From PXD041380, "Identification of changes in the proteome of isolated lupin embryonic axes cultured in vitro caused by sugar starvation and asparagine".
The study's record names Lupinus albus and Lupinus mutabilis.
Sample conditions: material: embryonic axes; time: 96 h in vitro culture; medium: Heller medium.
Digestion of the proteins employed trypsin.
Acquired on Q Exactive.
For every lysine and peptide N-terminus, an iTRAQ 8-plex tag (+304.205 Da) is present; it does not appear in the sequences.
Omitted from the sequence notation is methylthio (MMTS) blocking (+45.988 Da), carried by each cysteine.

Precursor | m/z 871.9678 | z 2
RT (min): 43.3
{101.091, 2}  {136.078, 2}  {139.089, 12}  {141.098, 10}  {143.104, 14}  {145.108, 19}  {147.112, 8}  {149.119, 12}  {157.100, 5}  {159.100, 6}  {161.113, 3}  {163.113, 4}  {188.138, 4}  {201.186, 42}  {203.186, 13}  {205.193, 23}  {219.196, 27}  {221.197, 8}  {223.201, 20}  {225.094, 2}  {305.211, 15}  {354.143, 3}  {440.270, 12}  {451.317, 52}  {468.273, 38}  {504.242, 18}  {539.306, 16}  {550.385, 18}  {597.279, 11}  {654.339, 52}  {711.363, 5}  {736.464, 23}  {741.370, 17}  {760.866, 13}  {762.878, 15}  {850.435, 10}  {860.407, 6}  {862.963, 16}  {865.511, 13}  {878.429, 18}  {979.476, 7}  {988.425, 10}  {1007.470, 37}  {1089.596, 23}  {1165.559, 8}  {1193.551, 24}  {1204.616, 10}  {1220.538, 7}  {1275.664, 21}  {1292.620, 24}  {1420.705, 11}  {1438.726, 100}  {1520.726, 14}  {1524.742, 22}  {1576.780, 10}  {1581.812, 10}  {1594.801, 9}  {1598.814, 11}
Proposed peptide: YADSHEWVK (very high)
Mods: only the fixed ones; Chemical formula: C66[13C]14H119N19[15N]2O22; Precursor error: -2.2 ppm; Explained intensity: 48%; Bonds covered: 8 of 8; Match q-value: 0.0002; Order not fixed by the main ion series: none
Peak assignments:
y1 451.317
b3 654.339
b1 468.273
b6 1007.470
b8 1292.620
b7 1193.551
y6 1089.596
y3 736.464
y8 1275.664
b5 878.429
y2 550.385
b6(2+) 504.242
b4 741.370
precursor-18(2+) 862.963
intact tag 305.211
y4 865.511
b7(2+) 597.279
y7 1204.616
a5 850.435
a7 1165.559
a6 979.476
internal SHE 354.143